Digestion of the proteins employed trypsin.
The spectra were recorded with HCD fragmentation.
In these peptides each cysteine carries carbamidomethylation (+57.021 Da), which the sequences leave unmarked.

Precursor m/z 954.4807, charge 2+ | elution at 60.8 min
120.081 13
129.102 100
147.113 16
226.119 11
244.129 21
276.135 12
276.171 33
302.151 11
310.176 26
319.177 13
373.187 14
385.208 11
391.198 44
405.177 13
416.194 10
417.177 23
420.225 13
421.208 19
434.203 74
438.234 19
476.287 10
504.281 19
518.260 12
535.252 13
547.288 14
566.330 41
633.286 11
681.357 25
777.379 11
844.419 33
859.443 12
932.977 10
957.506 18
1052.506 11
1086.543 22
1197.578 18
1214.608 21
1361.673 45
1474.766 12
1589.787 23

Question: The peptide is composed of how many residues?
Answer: The peptide is 14 residues long.

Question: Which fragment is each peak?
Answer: y(1)-H2O (129.10) | b(3) (434.20) | y(10) (1361.67) | y(4) (566.33) | y(6) (844.42) | y(2) (310.18) | y(5) (681.36) | b(3)-NH3 (417.18) | y(12) (1589.79) | y(8) (1086.54) | y(9) (1214.61) | int. KD (244.13) | int. KDIF (504.28) | y(3) (438.23) | y(3)-NH3 (421.21) | y(7) (957.51) | y(9)-NH3 (1197.58) | y(1) (147.11) | b(4) (547.29) | int. FQE (405.18) | imm F (120.08) | int. YDKQ (535.25) | y(3)-H2O (420.23) | b(2) (319.18) | int. IFQE (518.26) | y(11) (1474.77) | int. FQ (276.14) | y(13)(2+) (859.44) | b(2)-NH3 (302.15) | b(3)-H2O (416.19)

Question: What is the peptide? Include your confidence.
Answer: [Carbamyl]-FKDIFQEIYDKQYK
Certainty: confident, 99%
Close rivals: none in contention

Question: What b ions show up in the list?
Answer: b2, b3 and b4.

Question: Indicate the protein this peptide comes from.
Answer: Isocitrate dehydrogenase [NADP] cytoplasmic (IDH1, O75874), residues 223 to 236.

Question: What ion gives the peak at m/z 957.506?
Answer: mz=957.506; ion=y(7); description=the last 7 residues (IYDKQYK), charge 1+

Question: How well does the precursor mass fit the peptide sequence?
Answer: By calculation the m/z is 954.4805, which means an error of +0.2 ppm.